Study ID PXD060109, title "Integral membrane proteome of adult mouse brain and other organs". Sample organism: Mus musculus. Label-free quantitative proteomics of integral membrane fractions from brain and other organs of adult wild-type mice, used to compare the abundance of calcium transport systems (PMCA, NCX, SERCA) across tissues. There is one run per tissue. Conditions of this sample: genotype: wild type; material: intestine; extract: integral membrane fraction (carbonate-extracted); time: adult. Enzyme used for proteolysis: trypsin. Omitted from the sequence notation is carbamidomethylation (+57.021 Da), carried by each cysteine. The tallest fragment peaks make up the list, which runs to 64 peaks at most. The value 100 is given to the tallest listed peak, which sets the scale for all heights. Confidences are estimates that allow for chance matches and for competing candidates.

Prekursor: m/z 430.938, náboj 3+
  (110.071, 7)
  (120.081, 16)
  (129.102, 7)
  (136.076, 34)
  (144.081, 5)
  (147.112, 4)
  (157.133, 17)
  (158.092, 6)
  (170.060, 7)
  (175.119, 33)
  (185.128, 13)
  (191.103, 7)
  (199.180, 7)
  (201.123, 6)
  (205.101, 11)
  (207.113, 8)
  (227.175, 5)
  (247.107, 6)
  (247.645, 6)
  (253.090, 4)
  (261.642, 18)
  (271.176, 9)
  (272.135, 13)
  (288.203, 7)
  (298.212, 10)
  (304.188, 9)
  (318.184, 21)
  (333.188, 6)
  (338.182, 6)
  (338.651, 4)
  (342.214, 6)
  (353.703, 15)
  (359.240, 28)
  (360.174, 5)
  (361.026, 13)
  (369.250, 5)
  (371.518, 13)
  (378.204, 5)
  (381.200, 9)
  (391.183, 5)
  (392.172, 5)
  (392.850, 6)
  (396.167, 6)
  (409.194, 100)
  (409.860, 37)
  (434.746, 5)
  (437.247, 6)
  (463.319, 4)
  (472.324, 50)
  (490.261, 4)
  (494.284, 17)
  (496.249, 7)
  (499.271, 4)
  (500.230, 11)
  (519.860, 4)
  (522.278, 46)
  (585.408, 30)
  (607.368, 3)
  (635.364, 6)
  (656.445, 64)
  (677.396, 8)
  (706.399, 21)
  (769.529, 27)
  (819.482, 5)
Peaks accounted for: 409.194 = b3; 656.445 = y6; 472.324 = y4; 522.278 = b4; 175.119 = y1; 585.408 = y5; 359.240 = y3; 769.529 = y7; 706.399 = b6; 318.184 = b5(2+); 261.642 = b4(2+); 494.284 = a4; 157.133 = int. LA-CO; 353.703 = b6(2+); 272.135 = b2; 185.128 = int. LA; 205.101 = b3(2+); 298.212 = int. ILA; 381.200 = a3; 271.176 = y2-NH3; 199.180 = int. IL-CO; 288.203 = y2; 110.071 = imm(H); 158.092 = y1-NH3; 635.364 = b5; 342.214 = y3-NH3; 391.183 = b3-H2O; 227.175 = int. IL; 369.250 = int. AILA; 819.482 = b7; 607.368 = a5
Call: RDHILAILALR
Estimated confidence: high
Modifications: none
Explained intensity: 69%
Protein: Exocyst complex component 3-like protein 4 (Exoc3l4, Q6DIA2)
Position in protein: 662-672
Order not fixed by the main ion series: R1-D2